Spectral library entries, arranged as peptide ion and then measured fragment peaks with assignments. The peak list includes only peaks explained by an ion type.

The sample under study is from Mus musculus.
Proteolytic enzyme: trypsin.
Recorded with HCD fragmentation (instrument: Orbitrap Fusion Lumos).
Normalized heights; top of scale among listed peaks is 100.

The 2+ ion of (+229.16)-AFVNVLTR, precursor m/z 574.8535
120.081,5(Imm-F) 158.092,6(y1-NH3) 175.119,35(y1)
214.119,7(internal VN) 230.170,29(whole tag) 259.140,12(y2-NH3)
273.212,12(a1) 276.167,6(y2) 301.207,20(b1)
313.187,3(internal VNV) 361.187,8(internal FVN) 372.224,6(y3-NH3)
389.251,3(y3) 420.281,6(a2) 448.276,31(b2)
460.256,3(internal FVNV) 488.319,4(y4) 519.349,6(a3)
547.344,31(b3) 565.848,6(prec-H2O 2+) 585.335,6(y5-NH3)
602.362,8(y5) 633.392,6(a4) 661.387,100(b4)
701.430,11(y6) 732.460,17(a5) 760.455,52(b5)
848.498,27(y7) 873.539,16(b6)
Match confidence: 0.99